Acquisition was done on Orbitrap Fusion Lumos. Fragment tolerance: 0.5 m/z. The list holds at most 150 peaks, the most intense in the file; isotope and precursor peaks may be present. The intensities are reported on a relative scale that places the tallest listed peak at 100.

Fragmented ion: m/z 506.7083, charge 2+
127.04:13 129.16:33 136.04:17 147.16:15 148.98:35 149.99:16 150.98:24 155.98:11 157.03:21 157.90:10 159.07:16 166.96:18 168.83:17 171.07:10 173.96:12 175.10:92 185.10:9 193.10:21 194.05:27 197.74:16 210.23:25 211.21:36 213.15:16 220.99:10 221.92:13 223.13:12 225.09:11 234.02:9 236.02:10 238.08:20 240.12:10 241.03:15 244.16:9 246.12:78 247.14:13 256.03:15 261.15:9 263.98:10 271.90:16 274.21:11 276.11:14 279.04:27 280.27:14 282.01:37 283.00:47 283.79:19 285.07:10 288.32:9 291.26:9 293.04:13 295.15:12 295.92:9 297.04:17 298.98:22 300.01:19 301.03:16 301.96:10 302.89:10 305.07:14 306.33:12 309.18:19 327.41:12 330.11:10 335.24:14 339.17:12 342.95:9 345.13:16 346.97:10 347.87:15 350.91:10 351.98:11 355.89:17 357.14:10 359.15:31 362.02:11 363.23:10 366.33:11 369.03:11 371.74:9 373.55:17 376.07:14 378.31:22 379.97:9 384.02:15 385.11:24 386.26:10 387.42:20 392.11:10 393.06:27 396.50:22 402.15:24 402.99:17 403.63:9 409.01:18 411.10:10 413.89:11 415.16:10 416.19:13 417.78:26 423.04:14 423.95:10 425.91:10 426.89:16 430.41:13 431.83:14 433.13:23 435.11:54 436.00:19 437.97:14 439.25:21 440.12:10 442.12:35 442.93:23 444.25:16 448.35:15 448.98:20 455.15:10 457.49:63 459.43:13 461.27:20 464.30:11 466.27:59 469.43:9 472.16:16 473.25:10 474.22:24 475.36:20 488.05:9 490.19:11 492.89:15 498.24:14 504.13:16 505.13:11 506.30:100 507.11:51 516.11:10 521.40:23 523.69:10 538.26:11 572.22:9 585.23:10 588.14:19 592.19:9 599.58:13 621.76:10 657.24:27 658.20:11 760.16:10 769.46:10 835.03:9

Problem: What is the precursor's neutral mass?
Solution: 1011.402 Da, obtained as 2 × (m/z − 1.00728).

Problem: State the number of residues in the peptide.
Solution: It contains 8 residues.

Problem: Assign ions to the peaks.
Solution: y1 (175.10), b2-NH3 (241.03), y2 (246.12), y3 (359.15), y7++ (442.12), p-H3PO4++ (457.49), y4 (474.22), y5 (588.14), y6-H3PO4 (657.24), y6-H3PO4 M+1 (658.20)

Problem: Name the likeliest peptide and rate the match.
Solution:
#1 EQS[Phospho]NDIAR: 0.99

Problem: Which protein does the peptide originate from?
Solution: Chromobox protein homolog 5 (Cbx5, Q61686), residues 108 to 115.

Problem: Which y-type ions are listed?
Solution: y1, y2, y3, y4, y5 and y7.

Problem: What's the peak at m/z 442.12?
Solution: The m/z 442.12 peak is y7++, meaning the last 7 residues (QSNDIAR), charge 2+.